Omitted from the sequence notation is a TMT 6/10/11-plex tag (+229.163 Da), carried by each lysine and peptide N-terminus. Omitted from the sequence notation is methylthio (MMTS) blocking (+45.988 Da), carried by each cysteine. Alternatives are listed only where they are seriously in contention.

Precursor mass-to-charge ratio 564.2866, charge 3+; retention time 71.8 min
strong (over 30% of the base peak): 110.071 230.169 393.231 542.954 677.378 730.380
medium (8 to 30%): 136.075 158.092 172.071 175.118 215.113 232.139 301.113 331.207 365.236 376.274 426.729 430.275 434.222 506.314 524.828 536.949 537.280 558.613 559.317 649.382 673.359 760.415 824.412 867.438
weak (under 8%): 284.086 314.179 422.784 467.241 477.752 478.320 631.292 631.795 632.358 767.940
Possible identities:
* YIGNM[+15.9949]HGNEVVGR: secure
Calculated mass: 1689.8460 Da | Error: -4.7 ppm | Backbone bonds with an ion: 11 of 12 | Observed mass: 1689.838 Da | Stretches of unproven order: G3-N4
Annotation:
110.071	imm H
136.075	imm Y
158.092	y1-NH3
172.071	GN internal
175.118	y1
215.113	y2-NH3
230.169	intact tag
232.139	y2
301.113	GNE internal
314.179	y3-NH3
331.207	y3
365.236	a1
393.231	b1
430.275	y4
434.222	y8++
478.320	a2
506.314	b2
542.954	p-CH4SO+++
558.613	p-NH3+++
559.317	y5
631.292	b9++
631.795	b9++ isotope
649.382	a4
673.359	y6
677.378	b4
730.380	y7
760.415	b5-CH4SO
824.412	b5
867.438	y8

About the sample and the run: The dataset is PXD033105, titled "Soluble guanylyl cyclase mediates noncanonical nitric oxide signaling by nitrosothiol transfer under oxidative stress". Organisms in this study: Mus musculus and Rattus norvegicus. Proteins digested with trypsin, TMT 10-plex labelled, pooled, high-pH RP fractionated; biotinylated (formerly S-nitrosated) peptides enriched by avidin affinity; nano-LC C18 on Orbitrap, data-dependent CID MS/MS. Protein digestion was performed with trypsin. These spectra were measured on Q Exactive HF.